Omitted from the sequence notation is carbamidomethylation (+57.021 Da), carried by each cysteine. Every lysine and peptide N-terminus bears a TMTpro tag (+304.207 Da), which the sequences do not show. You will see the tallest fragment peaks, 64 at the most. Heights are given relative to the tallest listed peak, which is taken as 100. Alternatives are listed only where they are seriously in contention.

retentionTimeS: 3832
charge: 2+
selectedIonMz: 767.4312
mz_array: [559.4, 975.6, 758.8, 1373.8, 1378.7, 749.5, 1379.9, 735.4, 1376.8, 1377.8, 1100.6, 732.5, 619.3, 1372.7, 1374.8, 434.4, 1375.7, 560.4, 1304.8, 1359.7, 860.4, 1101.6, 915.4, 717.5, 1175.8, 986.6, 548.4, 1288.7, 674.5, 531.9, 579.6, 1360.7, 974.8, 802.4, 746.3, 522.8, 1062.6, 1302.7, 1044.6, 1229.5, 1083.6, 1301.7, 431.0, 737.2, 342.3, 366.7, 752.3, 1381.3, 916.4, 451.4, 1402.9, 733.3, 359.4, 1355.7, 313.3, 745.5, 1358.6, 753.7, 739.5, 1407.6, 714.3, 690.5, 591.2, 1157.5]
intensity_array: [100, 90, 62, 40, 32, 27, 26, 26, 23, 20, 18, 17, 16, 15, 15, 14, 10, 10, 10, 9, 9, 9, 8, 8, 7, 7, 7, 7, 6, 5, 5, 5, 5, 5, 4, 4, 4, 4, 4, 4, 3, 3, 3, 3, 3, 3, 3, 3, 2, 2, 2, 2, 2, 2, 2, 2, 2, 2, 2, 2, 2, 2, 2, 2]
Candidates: {"ENALQDSILAR": "99%"}
Modified residues: only the fixed ones
Molecular formula: C59[13C]7H113N17[15N]2O22
Calculated monoisotopic mass: 1532.8483 Da
Protein match: Utrophin (UTRN, P46939)
Residues: 2476-2486
Identified fragments: 342.3 -> y3-NH3+, 359.4 -> y3+, 434.4 -> b1+, 548.4 -> b2+, 559.4 -> y5+, 560.4 -> y5+ M+1, 619.3 -> b3+, 674.5 -> y6+, 714.3 -> b4-H2O+, 732.5 -> b4+, 733.3 -> b4+ M+1, 758.8 -> precursor-H2O++, 802.4 -> y7+, 860.4 -> b5+, 915.4 -> y8+, 916.4 -> y8+ M+1, 975.6 -> b6+, 986.6 -> y9+, 1044.6 -> b7-H2O+, 1062.6 -> b7+, 1083.6 -> y10-NH3+, 1100.6 -> y10+, 1101.6 -> y10+ M+1, 1175.8 -> b8+, 1288.7 -> b9+, 1359.7 -> b10+, 1360.7 -> b10+ M+1

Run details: Sample species: Homo sapiens. Recorded for this sample: material: cultured cells; health: pancreatic ductal adenocarcinoma (KRAS mutant); extract: total peptides (global proteome); multiplexed conditions: SCH772984 1 uM vs vehicle (DMSO), 1 h and 24 h; fraction: 16. The peptides come from proteins digested with trypsin. Fragmentation: CID; instrument: Orbitrap Fusion Lumos. The fragment scans are low resolution (about ±0.5 m/z).